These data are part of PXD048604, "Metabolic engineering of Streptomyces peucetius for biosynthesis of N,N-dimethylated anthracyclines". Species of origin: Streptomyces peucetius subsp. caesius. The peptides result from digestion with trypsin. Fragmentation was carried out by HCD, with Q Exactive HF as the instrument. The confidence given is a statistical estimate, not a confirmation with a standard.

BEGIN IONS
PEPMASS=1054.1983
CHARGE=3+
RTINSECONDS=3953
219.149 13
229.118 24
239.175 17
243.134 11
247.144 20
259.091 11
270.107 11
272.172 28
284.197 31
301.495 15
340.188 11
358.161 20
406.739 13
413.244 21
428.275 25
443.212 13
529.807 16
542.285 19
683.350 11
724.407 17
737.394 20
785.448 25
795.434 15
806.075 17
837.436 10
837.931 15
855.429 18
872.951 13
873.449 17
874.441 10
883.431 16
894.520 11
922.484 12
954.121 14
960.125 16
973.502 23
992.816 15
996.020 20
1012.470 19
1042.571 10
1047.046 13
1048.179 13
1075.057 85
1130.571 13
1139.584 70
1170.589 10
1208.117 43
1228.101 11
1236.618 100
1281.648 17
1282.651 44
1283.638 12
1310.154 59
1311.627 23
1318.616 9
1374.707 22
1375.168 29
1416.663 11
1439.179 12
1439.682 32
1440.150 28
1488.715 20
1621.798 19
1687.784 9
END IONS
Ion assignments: 219.149 is int. FV-CO | 229.118 is int. VE | 243.134 is int. LE | 247.144 is int. FV | 259.091 is int. EE | 272.172 is y2 | 284.197 is b3 | 358.161 is int. VEE | 406.739 is y7²⁺ | 413.244 is b4 | 428.275 is y3 | 529.807 is y9²⁺ | 542.285 is b5 | 724.407 is y6-NH3 | 737.394 is y13²⁺ | 795.434 is y7-NH3 | 837.436 is y15²⁺ | 837.931 is y15²⁺+i | 872.951 is y16²⁺ | 873.449 is y16²⁺+i | 883.431 is b8 | 894.520 is y8-NH3 | 922.484 is y17²⁺ | 992.816 is y27³⁺ | 996.020 is y18²⁺ | 1012.470 is b9 | 1048.179 is precursor-H2O³⁺ | 1075.057 is y20²⁺ | 1130.571 is y21-H2O²⁺ | 1139.584 is y21²⁺ | 1208.117 is y22²⁺ | 1228.101 is y23-NH3²⁺ | 1236.618 is y23²⁺ | 1310.154 is y24²⁺ | 1416.663 is b13 | 1439.179 is y26²⁺ | 1439.682 is y26²⁺+i | 1488.715 is y27²⁺ | 1687.784 is b16
Potential peptides:
1) ALVEEFGHEGTFVAAESAQEFVAALERPR: secure
Modifications: none; Elemental formula: C141H214N38O45; Precursor mass error: +3.3 ppm; Explained intensity: 68%; Neutral mass: 3159.573 Da; Order not shown by the fragments: A1-L2, G10-T11, A15-E16, S17-E20, F21-V22, A23-E26, P28-R29